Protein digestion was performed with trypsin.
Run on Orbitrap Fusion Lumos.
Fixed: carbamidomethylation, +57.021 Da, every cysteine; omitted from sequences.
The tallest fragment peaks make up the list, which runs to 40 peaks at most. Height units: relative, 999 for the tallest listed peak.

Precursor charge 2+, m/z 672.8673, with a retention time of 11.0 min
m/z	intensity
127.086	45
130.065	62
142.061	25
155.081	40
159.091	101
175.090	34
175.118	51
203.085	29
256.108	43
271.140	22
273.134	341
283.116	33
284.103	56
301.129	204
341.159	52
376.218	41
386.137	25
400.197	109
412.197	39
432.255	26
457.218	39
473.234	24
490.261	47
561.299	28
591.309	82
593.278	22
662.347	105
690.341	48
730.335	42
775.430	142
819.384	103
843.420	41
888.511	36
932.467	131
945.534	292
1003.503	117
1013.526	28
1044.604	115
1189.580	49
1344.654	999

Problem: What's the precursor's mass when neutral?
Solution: Applying (m/z − 1.00728) × 2 yields 1343.720 Da.

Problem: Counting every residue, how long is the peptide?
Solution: Length: 12 residues.

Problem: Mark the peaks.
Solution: imm(W) = 159.091; a2 = 273.134; b2-H2O = 283.116; b2-NH3 = 284.103; b2 = 301.129; y3 = 376.218; b3 = 400.197; b4 = 457.218; y4-NH3 = 473.234; y4 = 490.261; y5 = 591.309; y6 = 662.347; y7 = 775.430; y8 = 888.511; y9 = 945.534; y10 = 1044.604

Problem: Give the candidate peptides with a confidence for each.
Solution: NWVGILATNTQK, confident

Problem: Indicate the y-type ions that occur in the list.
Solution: y3, y4, y5, y6, y7, y8, y9 and y10.

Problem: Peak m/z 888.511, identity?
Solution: Peak m/z 888.511 -> y8: the last 8 residues (ILATNTQK), charge 1+.

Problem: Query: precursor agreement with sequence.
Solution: Theory gives m/z 672.8672; the error is then +0.2 ppm.

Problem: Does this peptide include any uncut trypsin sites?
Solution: Zero.